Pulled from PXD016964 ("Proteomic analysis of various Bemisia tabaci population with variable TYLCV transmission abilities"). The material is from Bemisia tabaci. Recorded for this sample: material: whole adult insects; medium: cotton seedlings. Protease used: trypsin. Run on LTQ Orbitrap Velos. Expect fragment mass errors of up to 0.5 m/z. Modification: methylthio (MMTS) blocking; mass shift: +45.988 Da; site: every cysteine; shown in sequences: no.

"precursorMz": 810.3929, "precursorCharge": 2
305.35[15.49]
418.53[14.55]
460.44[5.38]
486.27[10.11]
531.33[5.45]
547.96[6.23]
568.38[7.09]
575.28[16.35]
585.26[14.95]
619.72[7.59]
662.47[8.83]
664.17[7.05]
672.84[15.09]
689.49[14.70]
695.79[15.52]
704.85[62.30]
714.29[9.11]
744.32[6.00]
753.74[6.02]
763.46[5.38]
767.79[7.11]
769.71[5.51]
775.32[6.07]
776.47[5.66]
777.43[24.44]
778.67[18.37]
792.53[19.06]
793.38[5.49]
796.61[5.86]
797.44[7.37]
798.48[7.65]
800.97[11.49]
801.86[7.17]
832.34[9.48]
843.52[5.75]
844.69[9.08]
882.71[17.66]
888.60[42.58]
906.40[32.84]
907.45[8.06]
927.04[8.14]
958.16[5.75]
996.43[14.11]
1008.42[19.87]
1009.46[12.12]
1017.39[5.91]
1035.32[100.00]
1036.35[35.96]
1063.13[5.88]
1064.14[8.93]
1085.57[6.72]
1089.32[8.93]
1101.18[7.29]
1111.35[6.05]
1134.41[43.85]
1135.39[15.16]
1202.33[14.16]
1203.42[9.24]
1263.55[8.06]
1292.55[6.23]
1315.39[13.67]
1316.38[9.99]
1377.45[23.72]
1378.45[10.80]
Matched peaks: [(531.33, "y5"), (662.47, "y6"), (777.43, "y7"), (906.40, "y8"), (1035.32, "y9"), (1134.41, "y10"), (1263.55, "y11"), (1377.45, "y12"), (689.49, "y12++"), (753.74, "y13++"), (486.27, "b4"), (585.26, "b5"), (714.29, "b6"), (958.16, "b8"), (1089.32, "b9"), (1202.33, "b10"), (1315.39, "b11"), (1017.39, "y9-H2O"), (907.45, "y8 isotope"), (1036.35, "y9 isotope"), (1135.39, "y10 isotope"), (1203.42, "b10 isotope"), (1316.38, "b11 isotope"), (1378.45, "y12 isotope")]
Match: IENEVEEDMIISAK (confidence 99%)
PTMs: none
Bonds covered: 11 of 13
Protein match: K Homology domain-containing protein (BEMITA_LOCUS978, A0A9P0EW62)
Location: 484-497
Measured neutral mass: 1618.771 Da
Residues the ladder does not order: S12-K14